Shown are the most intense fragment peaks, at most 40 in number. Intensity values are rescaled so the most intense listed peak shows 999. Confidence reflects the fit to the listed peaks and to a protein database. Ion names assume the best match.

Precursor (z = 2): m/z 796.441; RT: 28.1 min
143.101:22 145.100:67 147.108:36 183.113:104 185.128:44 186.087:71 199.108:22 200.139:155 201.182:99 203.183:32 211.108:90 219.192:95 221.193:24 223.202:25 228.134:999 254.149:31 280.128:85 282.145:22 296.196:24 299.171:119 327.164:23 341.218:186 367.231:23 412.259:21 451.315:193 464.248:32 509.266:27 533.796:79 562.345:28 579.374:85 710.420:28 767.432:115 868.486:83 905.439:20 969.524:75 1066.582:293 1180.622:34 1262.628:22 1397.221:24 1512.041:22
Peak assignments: 185.128 = int. IA, 186.087 = int. AN, 199.108 = int. PT, 200.139 = a2, 211.108 = b2-17, 228.134 = b2, 299.171 = int. NIA, 341.218 = b3, 412.259 = b4, 451.315 = y1, 509.266 = b5-17, 533.796 = y7(2+), 562.345 = y2-17, 579.374 = y2, 710.420 = y3, 767.432 = y4, 868.486 = y5, 969.524 = y6, 1066.582 = y7, 1180.622 = y8
Top candidate: LNIANPTTGMQK[iTRAQ8plex] (confidence 99%)
PTMs: an iTRAQ 8-plex tag on K12
Calculated mass: 1590.8706 Da
Intensity explained: 77%
Bond coverage: 10 of 11
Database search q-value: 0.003
Measured neutral mass: 1590.867 Da

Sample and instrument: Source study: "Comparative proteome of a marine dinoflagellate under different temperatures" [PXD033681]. Taxonomy: Prorocentrum donghaiense. Trizol protein extraction, reduction/alkylation, trypsin digestion, C18 desalting, iTRAQ 8-plex labelling, high-pH reversed-phase fractionation, nano-LC-MS/MS on a Q Exactive. Sample conditions: material: cells; medium: K medium in filtered seawater (30 psu); itraq mix: 19, 22, 25 and 28 °C, two biological replicates each. The proteins were cleaved with trypsin. The instrument was Q Exactive, and the fragmentation method was HCD.